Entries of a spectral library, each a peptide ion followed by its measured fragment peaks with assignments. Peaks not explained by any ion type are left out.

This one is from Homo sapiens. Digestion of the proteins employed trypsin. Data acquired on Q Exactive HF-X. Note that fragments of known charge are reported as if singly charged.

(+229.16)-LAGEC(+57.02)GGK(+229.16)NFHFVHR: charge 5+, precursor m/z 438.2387
102.055; I=35 [immonium E]
110.071; I=65 [immonium H]
112.087; I=3 [immonium R-NH3]
115.050; I=3 [internal GG]
120.081; I=34 [immonium F]
133.043; I=28 [immonium C(cam)]
157.109; I=2 [y(1)-H2O]
158.093; I=7 [y(1)-NH3]
159.077; I=4 [internal GE-CO]
175.119; I=52 [y(1)]
187.072; I=11 [internal GE]
218.060; I=2 [internal C(+57.02)G]
230.171; I=84 [tag ion]
237.135; I=5 [internal VH]
257.140; I=8 [internal FH-CO]
285.135; I=11 [internal FH]
295.152; I=12 [y(2)-NH3]
312.178; I=14 [y(2)]
315.260; I=32 [a(1)]
343.255; I=80 [b(1)]
384.204; I=8 [internal HFV]
386.297; I=11 [a(2)]
393.236; I=3 [y(3)-H2O]
394.220; I=4 [y(3)-NH3]
411.247; I=28 [y(3)]
414.292; I=68 [b(2)]
443.316; I=7 [a(3)]
471.313; I=100 [b(3)]
529.331; I=4 [internal GK(+229.16)N]
541.289; I=4 [y(4)-NH3]
558.316; I=65 [y(4)]
572.362; I=15 [a(4)]
586.353; I=12 [internal GGK(+229.16)N]
600.357; I=27 [b(4)]
632.340; I=2 [internal C(+57.02)GGK(+229.16)]
678.349; I=3 [y(5)-NH3]
695.375; I=51 [y(5)]
842.445; I=8 [y(6)]
956.489; I=3 [y(7)]
1370.767; I=4 [y(9)]
1410.763; I=5 [y(10)-NH3]
1427.788; I=38 [y(10)]
1570.796; I=8 [y(11)-NH3]
1587.819; I=11 [y(11)]
1698.851; I=5 [y(12)-H2O]
Match confidence: high